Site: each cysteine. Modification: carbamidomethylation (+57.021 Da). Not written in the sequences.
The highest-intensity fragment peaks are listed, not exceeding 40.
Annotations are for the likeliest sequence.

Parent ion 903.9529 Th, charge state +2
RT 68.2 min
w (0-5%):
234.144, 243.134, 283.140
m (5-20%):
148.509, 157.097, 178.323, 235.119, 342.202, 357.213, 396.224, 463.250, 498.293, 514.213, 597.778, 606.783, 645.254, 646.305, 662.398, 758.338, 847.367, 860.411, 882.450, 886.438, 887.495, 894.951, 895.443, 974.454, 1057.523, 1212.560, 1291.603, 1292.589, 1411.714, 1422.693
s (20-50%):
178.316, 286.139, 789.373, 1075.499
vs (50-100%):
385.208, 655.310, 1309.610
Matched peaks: 234.144 (y2 +SK), 463.250 (y4 +QT), 789.373 (y7 +PND), 860.411 (y8 +A), 974.454 (y9 +N), 1075.499 (y10 +T), 1212.560 (y11 +H), 606.783 (y11²⁺), 1309.610 (y12 +P), 655.310 (y12²⁺), 1422.693 (y13 +I), 157.097 (b1 +[+43.0058]-L), 286.139 (b2 +E), 385.208 (b3 +V), 498.293 (b4 +I), 597.778 (y11-H2O²⁺), 1291.603 (y12-H2O), 1292.589 (y12-NH3), 646.305 (y12-H2O²⁺), 357.213 (a3), 894.951 (parent-H2O²⁺), 895.443 (parent-NH3²⁺), 235.119 (int. PH), 283.140 (int. NAP), 342.202 (int. EVI)
Leading candidate: [+43.0058]-LEVIPHTNAPNDQTSK, probable, 90%
Modifications: carbamylation on the N-terminus
Formula: C76H123N23O28
Error: +0.3 ppm
Neutral mass: 1805.891 Da
Order taken from the database: P10-D12, Q13-T14, S15-K16

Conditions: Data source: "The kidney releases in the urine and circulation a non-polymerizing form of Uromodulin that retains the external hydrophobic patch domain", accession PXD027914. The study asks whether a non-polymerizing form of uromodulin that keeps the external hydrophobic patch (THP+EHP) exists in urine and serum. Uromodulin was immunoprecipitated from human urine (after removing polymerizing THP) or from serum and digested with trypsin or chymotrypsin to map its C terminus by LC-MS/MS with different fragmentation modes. Experimental condition: organism: Homo sapiens; method: Orbitrap Fusion Lumos, trypsin digest, EThcD. The protein sample was treated with trypsin for digestion. Dissociation method: HCD.